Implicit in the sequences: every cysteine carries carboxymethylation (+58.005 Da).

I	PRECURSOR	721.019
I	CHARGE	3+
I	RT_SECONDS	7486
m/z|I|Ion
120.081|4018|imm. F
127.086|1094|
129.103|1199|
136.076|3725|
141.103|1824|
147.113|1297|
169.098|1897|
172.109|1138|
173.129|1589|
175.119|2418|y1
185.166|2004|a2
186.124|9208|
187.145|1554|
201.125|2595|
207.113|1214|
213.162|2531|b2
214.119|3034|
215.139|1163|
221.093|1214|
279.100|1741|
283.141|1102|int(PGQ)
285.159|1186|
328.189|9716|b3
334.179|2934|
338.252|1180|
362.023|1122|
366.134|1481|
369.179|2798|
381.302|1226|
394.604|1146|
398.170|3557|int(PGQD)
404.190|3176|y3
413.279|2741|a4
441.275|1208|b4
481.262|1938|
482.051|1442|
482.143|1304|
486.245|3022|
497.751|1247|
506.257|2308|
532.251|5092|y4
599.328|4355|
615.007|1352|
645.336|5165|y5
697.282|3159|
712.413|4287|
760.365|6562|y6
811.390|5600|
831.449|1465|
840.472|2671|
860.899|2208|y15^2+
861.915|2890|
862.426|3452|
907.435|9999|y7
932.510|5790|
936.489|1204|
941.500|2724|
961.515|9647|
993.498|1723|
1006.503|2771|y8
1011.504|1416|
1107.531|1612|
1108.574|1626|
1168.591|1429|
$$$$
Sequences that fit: {"VLDIPGQDSETVFDIQNDR": "confident"}
Calculated mass: 2160.0335 Da; Explained intensity: 36%; Backbone bonds with an ion: 10 of 18; Source protein: Serine/threonine-protein kinase N2 (PKN2, Q16513); Protein's organism: Homo sapiens; Neutral mass: 2160.035 Da; Residues whose order the peaks leave open: V1-L2, P5-T11, N17-D18

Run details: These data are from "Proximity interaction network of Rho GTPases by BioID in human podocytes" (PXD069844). Taxonomy: Homo sapiens. Digest: trypsin. Recorded on Orbitrap Fusion.